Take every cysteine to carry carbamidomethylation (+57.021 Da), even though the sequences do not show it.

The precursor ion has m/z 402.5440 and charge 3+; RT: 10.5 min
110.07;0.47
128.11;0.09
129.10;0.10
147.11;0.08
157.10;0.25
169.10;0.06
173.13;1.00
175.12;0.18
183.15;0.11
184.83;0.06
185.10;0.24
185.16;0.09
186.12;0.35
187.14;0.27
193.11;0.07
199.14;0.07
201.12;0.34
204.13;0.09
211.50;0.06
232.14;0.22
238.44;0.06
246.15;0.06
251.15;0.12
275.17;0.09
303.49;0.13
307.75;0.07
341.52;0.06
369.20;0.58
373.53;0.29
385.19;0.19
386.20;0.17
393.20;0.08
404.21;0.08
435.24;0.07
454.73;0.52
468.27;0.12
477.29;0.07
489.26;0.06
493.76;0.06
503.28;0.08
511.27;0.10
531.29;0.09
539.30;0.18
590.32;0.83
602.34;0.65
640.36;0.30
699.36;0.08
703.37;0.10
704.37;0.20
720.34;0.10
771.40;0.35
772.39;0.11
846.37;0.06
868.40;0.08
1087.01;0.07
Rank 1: SPLHMTAVHGR
Conf.: 99%
Monoisotopic mass: 1204.6135 Da
Precursor error: -2.8 ppm
Explained intensity: 37%
Backbone bonds with an ion: 9 of 10
From protein: Serine/threonine-protein phosphatase 6 regulatory ankyrin repeat subunit B (ANKRD44, Q8N8A2)
Organism: Homo sapiens
Precursor neutral mass: 1204.610 Da
Stretches of unproven order: S1-P2
Fragment matches: y1 (175.12), y2 (232.14), y3 (369.20), y3^2 (185.10), y4 (468.27), y5 (539.30), y6 (640.36), y7 (771.40), y7^2 (386.20), y8^2 (454.73), y8^3 (303.49), y9^2 (511.27), b7-18 (720.34), a2 (157.10), Imm-H (110.07)

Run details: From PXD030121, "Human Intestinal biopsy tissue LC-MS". Species of origin: Homo sapiens. Experimental condition: material: colon biopsy tissue; clinical group: severe ulcerative colitis; treatment: none (no infliximab history). The digesting enzyme was trypsin. Acquired on Orbitrap Exploris 480 with HCD.